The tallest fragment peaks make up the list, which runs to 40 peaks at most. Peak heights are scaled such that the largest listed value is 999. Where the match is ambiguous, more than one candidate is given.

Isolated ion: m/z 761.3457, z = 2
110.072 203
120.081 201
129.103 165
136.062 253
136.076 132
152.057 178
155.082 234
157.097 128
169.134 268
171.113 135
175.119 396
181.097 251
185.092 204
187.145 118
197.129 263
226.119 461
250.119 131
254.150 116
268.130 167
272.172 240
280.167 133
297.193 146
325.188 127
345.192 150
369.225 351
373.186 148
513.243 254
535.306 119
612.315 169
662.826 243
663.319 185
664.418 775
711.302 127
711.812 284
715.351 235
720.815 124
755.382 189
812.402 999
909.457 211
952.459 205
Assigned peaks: y1 175.12; y9 715.35; y10 812.40; y16++ 711.81; b2 197.13; b3 254.15; b4 325.19; y4-NH3 373.19; y12-H3PO4 952.46; y16-H3PO4++ 662.83; b7-H3PO4 612.32; a2 169.13; a4 297.19; int PGA 226.12; Imm-F 120.08
Proposed sequence: VPGAFGT(ph)PPGGGGGGTR, probability 0.99
PTMs: phosphorylation on T7
Molecular formula: C62H97N20O23P
Calculated monoisotopic mass: 1520.6773 Da
Mass error: -0.3 ppm
Cleavages seen: 7 of 16
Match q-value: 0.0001
Organism: Neurospora crassa
Order taken from the database: F5-T7, P9-T16

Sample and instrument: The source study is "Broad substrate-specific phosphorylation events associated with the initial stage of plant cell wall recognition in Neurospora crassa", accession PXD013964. Taxonomy: Neurospora crassa. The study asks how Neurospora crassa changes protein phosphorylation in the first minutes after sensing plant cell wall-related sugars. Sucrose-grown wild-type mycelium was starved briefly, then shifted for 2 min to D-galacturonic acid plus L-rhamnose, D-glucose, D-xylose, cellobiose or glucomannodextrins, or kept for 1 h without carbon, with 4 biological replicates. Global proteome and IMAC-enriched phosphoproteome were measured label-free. Protease used: trypsin. Instrument of acquisition: Q Exactive.